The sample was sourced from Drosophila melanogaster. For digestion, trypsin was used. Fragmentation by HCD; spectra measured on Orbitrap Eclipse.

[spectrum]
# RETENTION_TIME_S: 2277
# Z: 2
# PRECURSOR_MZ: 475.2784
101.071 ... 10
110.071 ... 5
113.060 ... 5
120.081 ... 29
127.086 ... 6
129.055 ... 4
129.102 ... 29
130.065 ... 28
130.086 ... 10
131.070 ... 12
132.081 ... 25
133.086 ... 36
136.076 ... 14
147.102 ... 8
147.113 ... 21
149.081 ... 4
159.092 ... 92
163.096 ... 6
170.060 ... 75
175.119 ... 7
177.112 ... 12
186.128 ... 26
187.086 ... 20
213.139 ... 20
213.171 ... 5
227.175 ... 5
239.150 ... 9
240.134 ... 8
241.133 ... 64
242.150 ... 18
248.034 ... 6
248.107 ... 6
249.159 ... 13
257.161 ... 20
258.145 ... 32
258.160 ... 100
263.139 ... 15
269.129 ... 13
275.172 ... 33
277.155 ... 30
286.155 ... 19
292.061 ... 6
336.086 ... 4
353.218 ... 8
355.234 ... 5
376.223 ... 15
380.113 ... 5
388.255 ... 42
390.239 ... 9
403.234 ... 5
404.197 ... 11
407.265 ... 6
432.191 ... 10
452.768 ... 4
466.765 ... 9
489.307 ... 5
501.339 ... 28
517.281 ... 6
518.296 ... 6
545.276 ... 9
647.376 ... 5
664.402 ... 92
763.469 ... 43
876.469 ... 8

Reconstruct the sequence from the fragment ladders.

From precursor m/z 475.2784 and charge 2+, the neutral mass comes to 948.542 Da.

y series | from C-terminus | start H2O + H+ (19.018):
y1 147.113: +128.095 = K
y2 275.172: +128.059 = Q
y3 388.255: +113.083 = L/I
y4 501.339: +113.084 = L/I
y5 664.402: +163.063 = Y
y6 763.469: +99.067 = V
From the end of the y ladder to the whole peptide (MH+): 186.08 = W

Answer: the peptide is WVYLLQK, with calculated mass 948.543 Da. The ladders do not distinguish L from I.

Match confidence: 99%
Marked peaks: a2 at 258.160, y5 at 664.402, imm. W at 159.092, y6 at 763.469, y3 at 388.255, y2 at 275.172, y2-NH3 at 258.145, int. YL at 277.155, y1-H2O at 129.102, y4 at 501.339, y1 at 147.113, y2-H2O at 257.161, b2 at 286.155, int. LQ at 242.150, int. VYL at 376.223, int. VY at 263.139, imm. Y at 136.076, int. YL-CO at 249.159, imm. Q at 101.071, y1-NH3 at 130.086, precursor-NH3++ at 466.765, int. YLL at 390.239, int. YLLQ at 518.296, int. VYLL at 489.307, y5-NH3 at 647.376, int. LL at 227.175, int. LLQ at 355.234